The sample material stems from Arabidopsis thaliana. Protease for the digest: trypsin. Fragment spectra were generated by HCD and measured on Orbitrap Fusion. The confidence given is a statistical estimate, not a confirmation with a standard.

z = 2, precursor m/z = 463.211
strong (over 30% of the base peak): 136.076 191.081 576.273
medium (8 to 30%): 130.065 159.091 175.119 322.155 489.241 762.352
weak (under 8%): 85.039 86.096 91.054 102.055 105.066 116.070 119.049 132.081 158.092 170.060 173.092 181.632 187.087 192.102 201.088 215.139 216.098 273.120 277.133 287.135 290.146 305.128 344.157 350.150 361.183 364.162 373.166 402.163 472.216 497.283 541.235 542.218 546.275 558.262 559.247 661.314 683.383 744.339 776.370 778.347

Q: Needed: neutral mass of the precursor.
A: 924.407 Da, from (m/z − 1.00728) × 2.

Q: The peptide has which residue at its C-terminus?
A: Arginine [R].

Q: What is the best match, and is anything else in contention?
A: YWSQADR (confidence 0.99)

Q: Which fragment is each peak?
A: 576.273 y_5, 136.076 imm. Y, 322.155 a_2, 762.352 y_6, 175.119 y_1, 159.091 imm. W, 489.241 y_4, 350.150 b_2, 361.183 y_3, 216.098 int SQ, 344.157 y_3-NH3, 559.247 y_5-NH3, 472.216 y_4-NH3, 558.262 y_5-H2O, 158.092 y_1-NH3, 373.166 y_6-NH3^2, 273.120 y_2-NH3, 290.146 y_2, 287.135 int SQA, 744.339 y_6-H2O, 402.163 int SQAD

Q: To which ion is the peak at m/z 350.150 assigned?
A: Peak at m/z 350.150, assigned b_2: the first 2 residues (YW), charge 1+.

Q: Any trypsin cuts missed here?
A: No.

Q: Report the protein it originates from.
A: Catalase-3 (CAT3, Q42547), residues 470 to 476 (other genes whose proteins hold it: 2).